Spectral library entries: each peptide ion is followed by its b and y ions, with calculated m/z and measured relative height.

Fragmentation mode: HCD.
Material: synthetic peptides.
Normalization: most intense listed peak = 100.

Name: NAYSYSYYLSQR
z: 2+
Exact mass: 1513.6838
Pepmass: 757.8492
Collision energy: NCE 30
175.12; 6% = y1
186.09; 40% = b2
303.18; 5% = y2
349.15; 46% = b3
390.21; 21% = y3
436.18; 7% = b4
503.29; 16% = y4
666.36; 29% = y5
829.42; 30% = y6
916.45; 67% = y7
1079.52; 49% = y8
1166.55; 100% = y9
1329.61; 42% = y10

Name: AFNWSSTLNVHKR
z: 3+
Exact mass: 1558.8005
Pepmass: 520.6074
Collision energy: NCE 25
175.12; 4% = y1
219.11; 18% = b2
333.16; 8% = b3
434.26; 3% = y7(2+)
440.27; 2% = y3
477.78; 10% = y8(2+)
519.24; 2% = b4
521.29; 100% = y9(2+)
539.34; 1% = y4
614.33; 38% = y10(2+)
653.38; 2% = y5
671.35; 84% = y11(2+)
744.89; 4% = y12(2+)
766.47; 1% = y6
867.52; 1% = y7
954.55; 2% = y8
1041.58; 4% = y9

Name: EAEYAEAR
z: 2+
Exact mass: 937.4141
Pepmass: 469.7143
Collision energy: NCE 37
175.12; 49% = y1
201.09; 28% = b2
246.16; 90% = y2
305.15; 5% = y5(2+)
375.20; 41% = y3
446.24; 100% = y4
609.30; 74% = y5
738.34; 35% = y6
809.38; 10% = y7

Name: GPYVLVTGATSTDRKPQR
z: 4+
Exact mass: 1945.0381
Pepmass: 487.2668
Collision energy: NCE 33
155.08; 14% = b2
175.12; 9% = y1
228.81; 1% = y5(3+)
318.14; 17% = b3
342.72; 19% = y5(2+)
363.53; 4% = y9(3+)
387.21; 1% = y10(3+)
400.23; 8% = y3
406.22; 2% = y11(3+)
417.21; 14% = b4
439.90; 5% = y12(3+)
450.75; 7% = y7(2+)
494.27; 28% = y8(2+)
516.28; 4% = b15(3+)
528.33; 4% = y4
530.30; 25% = b5
544.79; 45% = y9(2+)
580.31; 25% = y10(2+)
608.82; 93% = y11(2+)
629.37; 8% = b6
659.35; 100% = y12(2+)
684.43; 2% = y5
708.88; 23% = y13(2+)
765.42; 16% = y14(2+)
787.43; 2% = b8
814.96; 1% = y15(2+)

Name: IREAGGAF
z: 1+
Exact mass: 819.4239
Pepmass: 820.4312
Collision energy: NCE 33
270.19; 98% = b2
399.24; 60% = b3
422.20; 33% = y5
584.32; 60% = b6
655.35; 100% = b7
707.35; 29% = y7

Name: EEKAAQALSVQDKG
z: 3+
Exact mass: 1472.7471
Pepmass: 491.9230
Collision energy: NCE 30
204.13; 21% = y2
273.65; 6% = y5(2+)
319.16; 24% = y3
364.68; 15% = b7(2+)
373.71; 3% = y7(2+)
421.22; 4% = b8(2+)
447.22; 35% = y4
464.74; 4% = b9(2+)
514.27; 2% = b10(2+)
529.26; 9% = b5
546.29; 27% = y5
633.32; 100% = y6
657.32; 16% = b6
728.36; 76% = b7
746.40; 16% = y7
817.44; 13% = y8
841.44; 6% = b8
928.47; 6% = b9
945.50; 4% = y9
1016.54; 11% = y10

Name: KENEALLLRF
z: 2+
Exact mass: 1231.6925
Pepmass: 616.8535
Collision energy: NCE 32
166.09; 6% = y1
258.14; 16% = b2
322.19; 17% = y2
372.19; 6% = b3
435.27; 22% = y3
501.23; 9% = b4
534.31; 22% = b9(2+)
548.36; 41% = y4
572.27; 6% = b5
661.44; 43% = y5
685.35; 10% = b6
732.48; 62% = y6
798.44; 7% = b7
861.52; 30% = y7
911.52; 4% = b8
975.56; 100% = y8
1104.60; 89% = y9

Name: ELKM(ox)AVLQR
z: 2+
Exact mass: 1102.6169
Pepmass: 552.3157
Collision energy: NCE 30
175.12; 44% = y1
243.13; 7% = b2
303.18; 20% = y2
367.20; 2% = y6(2+)
371.23; 7% = b3
416.26; 46% = y3
431.25; 100% = y7(2+)
487.79; 36% = y8(2+)
515.33; 36% = y4
518.26; 2% = b4
586.37; 93% = y5
589.30; 2% = b5
688.37; 1% = b6
733.40; 83% = y6

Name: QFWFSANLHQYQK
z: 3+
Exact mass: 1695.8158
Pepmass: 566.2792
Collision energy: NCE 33
147.11; 57% = y1
275.17; 8% = y2
276.13; 10% = b2
352.18; 13% = y5(2+)
408.72; 8% = y6(2+)
438.23; 13% = y3
462.21; 4% = b3
465.74; 12% = y7(2+)
501.26; 22% = y8(2+)
544.78; 66% = y9(2+)
566.29; 100% = y4
618.31; 59% = y10(2+)
703.35; 58% = y5
711.35; 22% = y11(2+)
816.44; 18% = y6
930.48; 16% = y7
1001.52; 11% = y8
1088.55; 24% = y9
1235.62; 9% = y10